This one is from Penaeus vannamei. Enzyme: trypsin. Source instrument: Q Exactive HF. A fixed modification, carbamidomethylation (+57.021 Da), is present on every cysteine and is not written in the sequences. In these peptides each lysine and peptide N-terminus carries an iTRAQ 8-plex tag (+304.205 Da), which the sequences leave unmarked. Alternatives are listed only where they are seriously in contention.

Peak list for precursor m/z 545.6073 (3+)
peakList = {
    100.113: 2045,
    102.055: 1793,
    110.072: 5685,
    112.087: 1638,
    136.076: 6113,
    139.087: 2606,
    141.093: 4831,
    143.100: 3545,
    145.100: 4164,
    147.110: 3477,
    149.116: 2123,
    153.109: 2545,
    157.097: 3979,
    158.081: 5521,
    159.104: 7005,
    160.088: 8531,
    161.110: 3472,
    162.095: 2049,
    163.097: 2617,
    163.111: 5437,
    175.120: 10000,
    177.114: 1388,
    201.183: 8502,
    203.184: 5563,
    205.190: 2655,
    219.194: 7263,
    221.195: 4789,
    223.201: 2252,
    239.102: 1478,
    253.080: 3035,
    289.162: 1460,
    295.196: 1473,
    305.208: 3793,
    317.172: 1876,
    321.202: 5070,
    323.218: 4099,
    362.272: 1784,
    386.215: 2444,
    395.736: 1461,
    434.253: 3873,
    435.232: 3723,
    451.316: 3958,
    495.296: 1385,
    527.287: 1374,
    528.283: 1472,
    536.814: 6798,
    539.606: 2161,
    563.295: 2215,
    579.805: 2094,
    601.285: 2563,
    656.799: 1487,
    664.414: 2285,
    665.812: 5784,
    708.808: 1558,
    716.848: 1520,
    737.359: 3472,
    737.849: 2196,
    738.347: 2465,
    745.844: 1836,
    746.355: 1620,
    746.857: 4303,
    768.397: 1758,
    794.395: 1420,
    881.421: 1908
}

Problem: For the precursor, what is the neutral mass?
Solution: With 1.00728 as the proton mass, (m/z − 1.00728) × 3 = 1633.800 Da.

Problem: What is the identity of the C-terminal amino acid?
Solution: It is arginine (R).

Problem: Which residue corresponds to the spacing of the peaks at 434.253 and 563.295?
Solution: Observed 129.042, residue mass 129.043, matched to glutamate (E).

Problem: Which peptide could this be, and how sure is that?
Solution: EESSSGYRPYR
Estimated probability: 0.99
Competing matches: nothing close

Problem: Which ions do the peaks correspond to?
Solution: {"E immonium": 102.055, "R-NH3 immonium": 112.087, "Y immonium": 136.076, "y1": 175.120, "b1": 434.253, "y3": 435.232, "parent-H2O+++": 539.606, "b2": 563.295, "y10++": 601.285, "b4": 737.359, "y6-NH3": 794.395, "b6": 881.421}